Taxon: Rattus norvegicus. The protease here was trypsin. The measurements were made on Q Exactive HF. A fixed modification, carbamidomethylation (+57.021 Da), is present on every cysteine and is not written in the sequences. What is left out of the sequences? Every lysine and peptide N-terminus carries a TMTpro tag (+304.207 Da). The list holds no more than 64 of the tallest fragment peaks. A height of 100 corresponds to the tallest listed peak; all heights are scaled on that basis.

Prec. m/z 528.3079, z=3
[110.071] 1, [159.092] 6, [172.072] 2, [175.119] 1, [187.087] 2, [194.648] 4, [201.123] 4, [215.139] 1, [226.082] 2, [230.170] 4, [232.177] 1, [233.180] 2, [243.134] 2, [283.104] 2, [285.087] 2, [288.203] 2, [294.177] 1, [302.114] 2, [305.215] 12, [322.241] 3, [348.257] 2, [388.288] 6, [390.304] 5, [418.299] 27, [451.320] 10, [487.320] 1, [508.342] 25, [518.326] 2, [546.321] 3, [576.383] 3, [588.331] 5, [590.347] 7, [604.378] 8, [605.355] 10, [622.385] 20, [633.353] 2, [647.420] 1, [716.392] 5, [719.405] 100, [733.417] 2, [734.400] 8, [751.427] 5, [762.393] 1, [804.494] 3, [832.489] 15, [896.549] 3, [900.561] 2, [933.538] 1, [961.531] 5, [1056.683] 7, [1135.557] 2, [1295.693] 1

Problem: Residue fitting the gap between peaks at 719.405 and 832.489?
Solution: Gap 113.084: leucine or isoleucine (L/I), residue mass 113.084.

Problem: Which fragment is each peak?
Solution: 451.320 is y1, 508.342 is y2, 622.385 is y3, 751.427 is y4, 418.299 is b1, 604.378 is b2, 719.405 is b3, 832.489 is b4, 961.531 is b5, 605.355 is y3-NH3, 733.417 is y4-H2O, 734.400 is y4-NH3, 390.304 is a1, 576.383 is a2, 804.494 is a4, 933.538 is a5, 172.072 is internal-NG, 215.139 is internal-LE-CO, 243.134 is internal-LE, 302.114 is internal-WD, 159.092 is imm. W, 305.215 is cleaved tag

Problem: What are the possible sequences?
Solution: LWDLENGK
Estimated confidence: firm, 99%